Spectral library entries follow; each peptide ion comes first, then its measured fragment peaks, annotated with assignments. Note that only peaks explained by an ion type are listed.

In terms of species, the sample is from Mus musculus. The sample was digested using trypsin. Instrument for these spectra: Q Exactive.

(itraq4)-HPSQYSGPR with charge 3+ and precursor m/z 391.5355
mass: 101.071 ab: 14 ann: imm. Q;
mass: 110.071 ab: 100 ann: imm. H;
mass: 136.076 ab: 58 ann: imm. Y;
mass: 145.109 ab: 48 ann: whole tag;
mass: 157.097 ab: 7 ann: int PS-CO;
mass: 158.093 ab: 15 ann: y1-NH3;
mass: 175.119 ab: 43 ann: y1;
mass: 185.092 ab: 6 ann: int PS;
mass: 224.625 ab: 10 ann: b3-H2O++;
mass: 233.630 ab: 5 ann: b3++;
mass: 254.174 ab: 7 ann: a1;
mass: 255.145 ab: 26 ann: y2-NH3;
mass: 272.172 ab: 8 ann: y2;
mass: 282.168 ab: 30 ann: b1;
mass: 312.166 ab: 13 ann: y3-NH3;
mass: 329.193 ab: 17 ann: y3;
mass: 399.198 ab: 7 ann: y4-NH3;
mass: 416.225 ab: 42 ann: y4;
mass: 448.244 ab: 10 ann: b3-H2O;
mass: 579.289 ab: 18 ann: y5;
mass: 690.322 ab: 10 ann: y6-NH3
Estimated probability: 99%

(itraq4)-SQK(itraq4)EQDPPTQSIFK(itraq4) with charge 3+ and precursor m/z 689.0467
mass: 120.080 ab: 7 ann: imm. F;
mass: 145.109 ab: 40 ann: whole tag;
mass: 232.141 ab: 7 ann: b1;
mass: 291.214 ab: 100 ann: y1;
mass: 381.224 ab: 19 ann: b4++;
mass: 438.283 ab: 36 ann: y2;
mass: 445.252 ab: 16 ann: b5++;
mass: 502.766 ab: 62 ann: b6++;
mass: 522.304 ab: 30 ann: y8-H2O++;
mass: 531.308 ab: 8 ann: y8++;
mass: 551.369 ab: 9 ann: y3;
mass: 638.400 ab: 17 ann: y4;
mass: 749.431 ab: 6 ann: y5-NH3;
mass: 761.439 ab: 6 ann: b4;
mass: 766.456 ab: 6 ann: y5;
mass: 964.556 ab: 7 ann: y7;
mass: 1004.526 ab: 21 ann: b6;
mass: 1061.618 ab: 14 ann: y8
Estimated probability: 99%

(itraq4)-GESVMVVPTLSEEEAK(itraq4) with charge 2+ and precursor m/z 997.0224
mass: 145.109 ab: 19 ann: whole tag;
mass: 231.116 ab: 8 ann: int VM;
mass: 291.214 ab: 37 ann: y1;
mass: 303.179 ab: 12 ann: a2;
mass: 331.174 ab: 17 ann: b2;
mass: 362.252 ab: 39 ann: y2;
mass: 390.211 ab: 12 ann: a3;
mass: 400.195 ab: 37 ann: b3-H2O;
mass: 418.205 ab: 57 ann: b3;
mass: 473.284 ab: 16 ann: y3-H2O;
mass: 489.279 ab: 31 ann: a4;
mass: 491.295 ab: 14 ann: y3;
mass: 499.263 ab: 46 ann: b4-H2O;
mass: 517.274 ab: 92 ann: b4;
mass: 620.331 ab: 21 ann: y4;
mass: 648.314 ab: 100 ann: b5;
mass: 747.387 ab: 28 ann: b6;
mass: 836.412 ab: 15 ann: y6;
mass: 846.449 ab: 11 ann: b7;
mass: 1147.598 ab: 45 ann: y9
Estimated probability: 98%

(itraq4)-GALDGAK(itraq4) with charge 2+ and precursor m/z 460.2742
mass: 145.108 ab: 66 ann: whole tag;
mass: 273.168 ab: 7 ann: b2;
mass: 291.215 ab: 100 ann: y1;
mass: 401.266 ab: 9 ann: y3-H2O;
mass: 402.247 ab: 27 ann: y3-NH3;
mass: 419.274 ab: 23 ann: y3;
mass: 451.763 ab: 9 ann: p-NH3++;
mass: 534.300 ab: 6 ann: y4;
mass: 629.340 ab: 4 ann: b6;
mass: 647.387 ab: 4 ann: y5
Estimated probability: 95%

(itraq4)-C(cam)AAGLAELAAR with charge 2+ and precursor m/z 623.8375
mass: 102.055 ab: 20 ann: imm. E;
mass: 145.108 ab: 68 ann: whole tag;
mass: 158.092 ab: 21 ann: y1-NH3;
mass: 175.119 ab: 95 ann: y1;
mass: 229.129 ab: 10 ann: y2-NH3;
mass: 246.156 ab: 12 ann: y2;
mass: 277.145 ab: 49 ann: a1;
mass: 300.167 ab: 11 ann: y3-NH3;
mass: 305.140 ab: 52 ann: b1;
mass: 314.170 ab: 8 ann: int LAE;
mass: 317.193 ab: 9 ann: y3;
mass: 348.183 ab: 11 ann: a2;
mass: 376.177 ab: 22 ann: b2;
mass: 419.220 ab: 10 ann: a3;
mass: 430.277 ab: 44 ann: y4;
mass: 447.214 ab: 24 ann: b3;
mass: 504.236 ab: 34 ann: b4;
mass: 559.321 ab: 8 ann: y5;
mass: 589.327 ab: 12 ann: a5;
mass: 617.320 ab: 31 ann: b5;
mass: 630.357 ab: 26 ann: y6;
mass: 688.357 ab: 25 ann: b6;
mass: 743.442 ab: 25 ann: y7;
mass: 800.463 ab: 54 ann: y8;
mass: 817.402 ab: 38 ann: b7;
mass: 871.500 ab: 57 ann: y9;
mass: 930.484 ab: 9 ann: b8;
mass: 942.537 ab: 100 ann: y10
Estimated probability: 99%